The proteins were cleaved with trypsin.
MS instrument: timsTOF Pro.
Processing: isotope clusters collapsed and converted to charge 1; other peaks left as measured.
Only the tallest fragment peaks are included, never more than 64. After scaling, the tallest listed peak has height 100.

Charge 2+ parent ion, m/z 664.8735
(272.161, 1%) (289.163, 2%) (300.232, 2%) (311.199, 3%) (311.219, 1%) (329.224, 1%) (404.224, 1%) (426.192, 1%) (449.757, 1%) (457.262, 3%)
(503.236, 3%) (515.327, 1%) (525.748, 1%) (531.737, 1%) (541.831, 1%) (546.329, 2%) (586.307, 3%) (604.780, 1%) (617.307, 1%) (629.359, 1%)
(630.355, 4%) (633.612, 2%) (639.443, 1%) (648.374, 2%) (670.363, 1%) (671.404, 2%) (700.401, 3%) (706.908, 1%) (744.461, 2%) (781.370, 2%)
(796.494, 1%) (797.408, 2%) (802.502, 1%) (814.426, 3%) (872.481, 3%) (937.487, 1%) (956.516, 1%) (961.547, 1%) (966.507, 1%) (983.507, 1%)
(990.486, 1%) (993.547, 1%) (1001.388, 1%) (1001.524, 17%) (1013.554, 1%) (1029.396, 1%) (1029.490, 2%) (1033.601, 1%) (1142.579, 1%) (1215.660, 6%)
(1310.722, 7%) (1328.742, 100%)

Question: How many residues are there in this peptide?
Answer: Its length is 10 residues.

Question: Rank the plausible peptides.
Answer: LK[hydroxyisobutyryl]EEIDLLNR (90%)

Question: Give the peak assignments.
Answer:
| m/z | ion |
|---|---|
| 289.163 | y2 |
| 515.327 | y4 |
| 630.355 | y5 |
| 872.481 | y7 |
| 1001.524 | y8 |
| 1215.660 | y9 |
| 457.262 | b3 |
| 586.307 | b4 |
| 814.426 | b6 |
| 983.507 | y8-H2O |
| 311.199 | b2-NH3 |
| 300.232 | a2 |
| 1328.742 | prec |